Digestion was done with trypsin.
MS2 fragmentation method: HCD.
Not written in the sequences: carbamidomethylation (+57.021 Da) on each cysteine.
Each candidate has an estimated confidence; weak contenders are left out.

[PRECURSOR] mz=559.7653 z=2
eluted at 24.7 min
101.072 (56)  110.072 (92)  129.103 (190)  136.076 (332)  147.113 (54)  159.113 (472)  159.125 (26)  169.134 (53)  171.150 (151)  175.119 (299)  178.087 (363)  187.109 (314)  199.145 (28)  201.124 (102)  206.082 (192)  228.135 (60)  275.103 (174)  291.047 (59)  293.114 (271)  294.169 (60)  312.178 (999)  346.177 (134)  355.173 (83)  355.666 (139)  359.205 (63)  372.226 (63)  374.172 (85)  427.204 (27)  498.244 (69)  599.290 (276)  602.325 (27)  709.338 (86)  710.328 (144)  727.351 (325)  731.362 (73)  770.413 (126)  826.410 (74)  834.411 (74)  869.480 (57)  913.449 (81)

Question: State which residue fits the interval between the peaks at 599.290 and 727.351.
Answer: Spacing 128.061 -> glutamine (Q), residue mass 128.059.

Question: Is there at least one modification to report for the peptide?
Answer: Yes. On the peptide: acetylation on the N-terminus.

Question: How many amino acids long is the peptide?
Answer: The peptide is 9 residues long.

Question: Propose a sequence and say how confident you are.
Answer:
1. [+42.0106]-YSVQTADHR: 0.99

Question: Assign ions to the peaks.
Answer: [(101.072, "imm. Q"), (110.072, "imm. H"), (136.076, "imm. Y"), (159.113, "internal SV-CO"), (175.119, "y1"), (178.087, "a1"), (187.109, "internal SV"), (206.082, "b1"), (228.135, "internal VQ"), (275.103, "b2-H2O"), (293.114, "b2"), (294.169, "y2-H2O"), (312.178, "y2"), (355.173, "y6-H2O 2+"), (355.666, "y6-NH3 2+"), (374.172, "b3-H2O"), (427.204, "y3"), (498.244, "y4"), (599.290, "y5"), (709.338, "y6-H2O"), (710.328, "y6-NH3"), (727.351, "y6"), (826.410, "y7"), (913.449, "y8")]

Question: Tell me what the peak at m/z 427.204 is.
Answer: Ion: y3. m/z: 427.204. Corresponds to the last 3 residues (DHR), charge 1+.

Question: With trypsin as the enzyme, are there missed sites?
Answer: No missed sites.

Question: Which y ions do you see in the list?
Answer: y1, y2, y3, y4, y5, y6, y7 and y8.

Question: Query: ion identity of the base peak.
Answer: m/z 312.178 corresponds to y2, i.e. the last 2 residues (HR), charge 1+.